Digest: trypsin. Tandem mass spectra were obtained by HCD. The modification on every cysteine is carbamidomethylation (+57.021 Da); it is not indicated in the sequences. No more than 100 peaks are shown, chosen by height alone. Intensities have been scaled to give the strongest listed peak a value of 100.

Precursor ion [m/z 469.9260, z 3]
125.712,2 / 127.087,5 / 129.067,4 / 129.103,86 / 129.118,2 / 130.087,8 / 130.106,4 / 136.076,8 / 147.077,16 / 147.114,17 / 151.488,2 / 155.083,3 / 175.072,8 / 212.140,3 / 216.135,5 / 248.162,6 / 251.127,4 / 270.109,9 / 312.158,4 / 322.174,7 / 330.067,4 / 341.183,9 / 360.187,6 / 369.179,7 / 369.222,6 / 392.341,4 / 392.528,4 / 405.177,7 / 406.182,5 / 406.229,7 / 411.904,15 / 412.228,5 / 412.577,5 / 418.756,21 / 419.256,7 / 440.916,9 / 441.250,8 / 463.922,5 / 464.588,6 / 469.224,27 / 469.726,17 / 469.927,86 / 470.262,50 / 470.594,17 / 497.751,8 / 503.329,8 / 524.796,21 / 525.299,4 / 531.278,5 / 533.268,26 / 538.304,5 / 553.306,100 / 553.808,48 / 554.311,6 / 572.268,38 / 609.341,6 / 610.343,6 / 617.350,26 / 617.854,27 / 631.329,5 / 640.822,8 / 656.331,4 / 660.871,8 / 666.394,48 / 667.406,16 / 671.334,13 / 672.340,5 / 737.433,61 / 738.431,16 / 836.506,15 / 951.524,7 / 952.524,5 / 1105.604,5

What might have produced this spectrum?
SSKGPDVAYRVTK
How sure: confident, 99%

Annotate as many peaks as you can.
147.114 y(1) +K | 248.162 y(2) +T | 503.329 y(4) +RV | 666.394 y(5) +Y | 737.433 y(6) +A | 369.222 y(6)(2+) | 836.506 y(7) +V | 418.756 y(7)(2+) | 951.524 y(8) +D | 524.796 y(9)(2+) +P | 1105.604 y(10) +G | 553.306 y(10)(2+) | 617.350 y(11)(2+) +K | 411.904 y(11)(3+) | 660.871 y(12)(2+) +S | 440.916 y(12)(3+) | 175.072 b(2) +SS | 360.187 b(4) +KG | 572.268 b(6) +PD | 671.334 b(7) +V | 531.278 b(10)(2+) +AYR | 631.329 b(12)(2+) +VT | 129.103 y(1)-H2O | 130.087 y(1)-NH3 | 147.077 a(2) | 463.922 p-H2O(3+) | 469.927 p(3+) | 127.087 int. GP-CO | 155.083 int. GP | 216.135 int. SK | 270.109 int. GPD | 312.158 int. PDV | 369.179 int. GPDV | 136.076 imm Y | 130.106 y(1)-H2O isotope | 419.256 y(7)(2+) isotope | 441.250 y(12)(3+) isotope | 470.262 p(3+) isotope | 470.594 p(3+) 2nd isotope | 525.299 y(9)(2+) isotope | 553.808 y(10)(2+) isotope | 554.311 y(10)(2+) 2nd isotope | 617.854 y(11)(2+) isotope | 672.340 b(7) isotope | 738.431 y(6) isotope | 952.524 y(8) isotope